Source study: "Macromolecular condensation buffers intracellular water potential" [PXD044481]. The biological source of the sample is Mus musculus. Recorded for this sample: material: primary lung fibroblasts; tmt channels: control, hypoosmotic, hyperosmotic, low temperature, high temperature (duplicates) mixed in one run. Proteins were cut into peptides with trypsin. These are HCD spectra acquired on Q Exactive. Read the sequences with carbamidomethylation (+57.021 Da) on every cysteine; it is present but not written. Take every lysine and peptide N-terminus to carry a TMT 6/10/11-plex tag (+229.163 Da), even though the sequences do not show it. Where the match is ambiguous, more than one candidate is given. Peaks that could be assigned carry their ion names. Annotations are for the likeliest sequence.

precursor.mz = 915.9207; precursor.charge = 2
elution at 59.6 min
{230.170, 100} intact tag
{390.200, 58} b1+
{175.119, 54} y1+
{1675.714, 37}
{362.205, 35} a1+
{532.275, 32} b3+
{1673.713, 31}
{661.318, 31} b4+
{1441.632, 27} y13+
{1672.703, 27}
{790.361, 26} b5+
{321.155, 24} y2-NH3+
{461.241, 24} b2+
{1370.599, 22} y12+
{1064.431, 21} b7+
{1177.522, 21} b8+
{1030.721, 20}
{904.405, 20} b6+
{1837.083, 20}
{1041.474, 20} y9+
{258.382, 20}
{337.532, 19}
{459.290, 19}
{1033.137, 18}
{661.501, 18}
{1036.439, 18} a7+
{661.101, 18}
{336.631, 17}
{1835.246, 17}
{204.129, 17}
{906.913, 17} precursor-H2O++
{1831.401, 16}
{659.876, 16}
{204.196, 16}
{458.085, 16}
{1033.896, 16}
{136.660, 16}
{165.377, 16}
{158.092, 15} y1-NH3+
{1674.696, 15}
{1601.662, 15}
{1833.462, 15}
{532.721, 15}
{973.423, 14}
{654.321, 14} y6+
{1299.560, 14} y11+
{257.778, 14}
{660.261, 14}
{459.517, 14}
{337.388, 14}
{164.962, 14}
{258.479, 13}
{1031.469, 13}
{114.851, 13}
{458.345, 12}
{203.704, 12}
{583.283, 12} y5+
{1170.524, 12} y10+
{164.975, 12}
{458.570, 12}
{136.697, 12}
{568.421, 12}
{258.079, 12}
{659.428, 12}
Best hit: CAAEENCLASSAYR [0.99]
Bonds covered: 10 of 13; Protein: Protein-lysine 6-oxidase (Lox, P28301); Taxon: Mus musculus; Neutral mass: 1829.827 Da